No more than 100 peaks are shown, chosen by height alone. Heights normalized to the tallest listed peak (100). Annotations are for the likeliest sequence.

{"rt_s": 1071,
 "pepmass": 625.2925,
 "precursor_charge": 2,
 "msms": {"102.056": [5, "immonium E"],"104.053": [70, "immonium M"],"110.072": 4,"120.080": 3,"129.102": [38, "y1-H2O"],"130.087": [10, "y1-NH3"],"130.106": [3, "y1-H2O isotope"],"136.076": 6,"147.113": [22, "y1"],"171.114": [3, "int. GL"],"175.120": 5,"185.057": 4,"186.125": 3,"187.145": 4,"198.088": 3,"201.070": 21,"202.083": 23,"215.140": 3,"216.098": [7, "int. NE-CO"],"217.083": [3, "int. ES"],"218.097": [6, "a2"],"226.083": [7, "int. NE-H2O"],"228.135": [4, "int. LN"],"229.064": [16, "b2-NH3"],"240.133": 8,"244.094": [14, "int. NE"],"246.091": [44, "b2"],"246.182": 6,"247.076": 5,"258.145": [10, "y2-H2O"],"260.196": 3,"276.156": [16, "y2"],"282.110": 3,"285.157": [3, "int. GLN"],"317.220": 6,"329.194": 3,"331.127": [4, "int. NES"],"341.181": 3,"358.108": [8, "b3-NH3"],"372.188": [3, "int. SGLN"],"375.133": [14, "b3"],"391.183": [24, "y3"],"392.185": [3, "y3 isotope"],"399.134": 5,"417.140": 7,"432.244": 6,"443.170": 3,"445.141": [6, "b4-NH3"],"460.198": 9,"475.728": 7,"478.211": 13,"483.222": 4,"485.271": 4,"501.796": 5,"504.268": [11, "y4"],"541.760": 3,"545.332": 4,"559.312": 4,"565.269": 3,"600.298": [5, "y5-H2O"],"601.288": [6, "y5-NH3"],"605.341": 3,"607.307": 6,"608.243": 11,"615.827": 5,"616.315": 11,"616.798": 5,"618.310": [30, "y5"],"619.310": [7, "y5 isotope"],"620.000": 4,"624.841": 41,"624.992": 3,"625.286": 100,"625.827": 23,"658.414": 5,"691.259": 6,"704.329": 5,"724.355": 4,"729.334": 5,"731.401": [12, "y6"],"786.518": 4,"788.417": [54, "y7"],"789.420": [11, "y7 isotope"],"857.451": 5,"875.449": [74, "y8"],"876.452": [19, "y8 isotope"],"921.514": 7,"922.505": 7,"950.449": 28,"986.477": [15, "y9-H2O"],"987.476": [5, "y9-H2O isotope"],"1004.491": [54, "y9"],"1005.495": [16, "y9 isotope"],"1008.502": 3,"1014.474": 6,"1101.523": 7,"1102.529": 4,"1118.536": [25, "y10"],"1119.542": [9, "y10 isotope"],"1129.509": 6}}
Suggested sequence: MNESGLNIDEK (prob. 0.99)
Modified residues: none
Formula: C50H84N14O21S
Error: +3.9 ppm
Share of listed intensity explained: 58%
Organism: Methanococcus maripaludis

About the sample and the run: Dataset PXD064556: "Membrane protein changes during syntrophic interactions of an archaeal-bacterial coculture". The study covers Nitratidesulfovibrio vulgaris str. Hildenborough and Methanococcus maripaludis S2. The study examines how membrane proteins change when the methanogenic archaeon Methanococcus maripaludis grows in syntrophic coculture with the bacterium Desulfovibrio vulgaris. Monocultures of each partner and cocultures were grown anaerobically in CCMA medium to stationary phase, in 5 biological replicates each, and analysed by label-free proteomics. Peptides were generated by digestion with trypsin. MS/MS on Orbitrap Exploris 480, fragmentation by HCD.